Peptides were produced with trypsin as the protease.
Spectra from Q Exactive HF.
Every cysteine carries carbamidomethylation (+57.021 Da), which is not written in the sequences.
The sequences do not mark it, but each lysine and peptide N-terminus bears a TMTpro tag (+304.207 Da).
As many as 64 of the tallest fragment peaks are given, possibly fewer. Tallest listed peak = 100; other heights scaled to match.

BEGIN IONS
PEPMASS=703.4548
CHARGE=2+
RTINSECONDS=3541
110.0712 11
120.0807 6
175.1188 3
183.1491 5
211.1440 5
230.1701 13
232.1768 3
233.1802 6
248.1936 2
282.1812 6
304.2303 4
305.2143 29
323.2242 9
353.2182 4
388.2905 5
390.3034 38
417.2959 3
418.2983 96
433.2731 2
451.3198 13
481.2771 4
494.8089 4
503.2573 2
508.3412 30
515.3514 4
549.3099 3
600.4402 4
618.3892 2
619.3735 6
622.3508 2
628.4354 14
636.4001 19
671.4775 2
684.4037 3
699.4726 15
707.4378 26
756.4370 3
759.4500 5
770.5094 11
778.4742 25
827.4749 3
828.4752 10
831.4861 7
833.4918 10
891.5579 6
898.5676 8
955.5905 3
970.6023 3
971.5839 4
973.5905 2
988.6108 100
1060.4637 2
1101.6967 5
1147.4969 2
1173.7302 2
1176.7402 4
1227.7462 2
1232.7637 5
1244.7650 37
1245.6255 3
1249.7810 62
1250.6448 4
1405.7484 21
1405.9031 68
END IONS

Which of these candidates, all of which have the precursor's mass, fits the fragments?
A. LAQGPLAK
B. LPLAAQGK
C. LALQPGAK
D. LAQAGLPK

LPLAAQGK, option B.

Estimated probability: 0.99
Fragment assignments: internal PL-CO = 183.1491; internal PL = 211.1440; internal PLA = 282.1812; cleaved tag = 305.2143; internal PLAA = 353.2182; a1 = 390.3034; b1 = 418.2983; y1 = 451.3198; internal PLAAQ = 481.2771; y7++ = 494.8089; y2 = 508.3412; b2 = 515.3514; a3 = 600.4402; y3-H2O = 618.3892; y3-NH3 = 619.3735; b3 = 628.4354; y3 = 636.4001; a4 = 671.4775; b4 = 699.4726; y4 = 707.4378; b5 = 770.5094; y5 = 778.4742; y6 = 891.5579; b6 = 898.5676; b7 = 955.5905; y7-NH3 = 971.5839; y7 = 988.6108; precursor = 1405.9031